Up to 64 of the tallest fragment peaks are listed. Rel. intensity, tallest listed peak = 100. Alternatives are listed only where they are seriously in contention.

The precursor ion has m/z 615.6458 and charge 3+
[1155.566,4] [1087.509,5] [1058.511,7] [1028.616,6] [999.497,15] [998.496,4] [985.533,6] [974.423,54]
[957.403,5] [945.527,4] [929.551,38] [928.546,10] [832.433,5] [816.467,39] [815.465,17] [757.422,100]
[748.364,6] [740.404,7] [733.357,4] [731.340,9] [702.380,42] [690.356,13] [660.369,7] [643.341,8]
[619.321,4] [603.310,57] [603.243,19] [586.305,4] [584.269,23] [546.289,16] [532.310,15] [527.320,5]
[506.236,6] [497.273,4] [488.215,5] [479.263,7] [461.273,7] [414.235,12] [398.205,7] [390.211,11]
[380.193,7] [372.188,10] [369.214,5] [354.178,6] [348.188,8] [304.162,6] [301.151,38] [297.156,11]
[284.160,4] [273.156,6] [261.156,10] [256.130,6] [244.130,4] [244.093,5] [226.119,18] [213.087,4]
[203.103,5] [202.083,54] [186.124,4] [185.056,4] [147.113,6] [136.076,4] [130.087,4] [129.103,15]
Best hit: RSFDIAPPDLKEGDER - very likely
Formula: C79H125N23O28
Calculated mass: 1843.9064 Da
Stretches of unproven order: R1-D4, P8-D9, L10-D14, E15-R16
Peak assignments: 999.497 is b9; 690.356 is b6; 1058.511 is y9; 304.162 is y2; 506.236 is b4; 1155.566 is y10; 619.321 is b5
Apparently also in the isolation window: SNVLLVGPTGSGK (2+, m/z 614.85): 147.113 is y1; 202.083 is b2; 301.151 is b3; 348.188 is y4; 414.235 is b4; 527.320 is b5; 546.289 is y6; 603.310 is y7; 702.380 is y8; 815.465 is y9; 928.546 is y10

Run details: The digesting enzyme was trypsin. Mass spectrometer used: Q Exactive.